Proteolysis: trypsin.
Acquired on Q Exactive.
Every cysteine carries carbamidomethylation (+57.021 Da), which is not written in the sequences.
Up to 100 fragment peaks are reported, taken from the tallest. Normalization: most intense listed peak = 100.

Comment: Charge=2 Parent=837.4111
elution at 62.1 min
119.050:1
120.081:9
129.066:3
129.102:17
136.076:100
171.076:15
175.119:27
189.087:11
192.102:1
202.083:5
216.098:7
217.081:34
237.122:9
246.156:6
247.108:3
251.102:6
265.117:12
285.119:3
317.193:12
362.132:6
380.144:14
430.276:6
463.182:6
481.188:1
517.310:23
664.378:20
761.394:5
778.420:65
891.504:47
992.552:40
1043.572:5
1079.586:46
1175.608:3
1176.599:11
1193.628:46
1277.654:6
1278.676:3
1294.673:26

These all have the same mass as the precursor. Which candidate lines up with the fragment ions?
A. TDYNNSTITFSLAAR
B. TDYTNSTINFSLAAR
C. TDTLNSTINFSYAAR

B
Matched fragment ions of the b and y series: 9 for A, 15 for B and 4 for C.

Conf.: very high, 99%
Fragment annotation: 136.076 -> Imm-Y | 778.420 -> y7 | 891.504 -> y8 | 1193.628 -> y11 | 1079.586 -> y10 | 992.552 -> y9 | 217.081 -> b2 | 175.119 -> y1 | 1294.673 -> y12 | 517.310 -> y5 | 664.378 -> y6 | 380.144 -> b3 | 317.193 -> y3 | 265.117 -> int(YT) | 189.087 -> a2 | 1176.599 -> y11-NH3 | 237.122 -> int(YT-CO) | 120.081 -> Imm-F | 216.098 -> int(TN) | 430.276 -> y4 | 362.132 -> b3-H2O | 1277.654 -> y12-NH3 | 246.156 -> y2 | 463.182 -> b4-H2O | 761.394 -> y7-NH3 | 202.083 -> int(NS) | 247.108 -> int(YT-H2O) | 1175.608 -> y11-H2O | 481.188 -> b4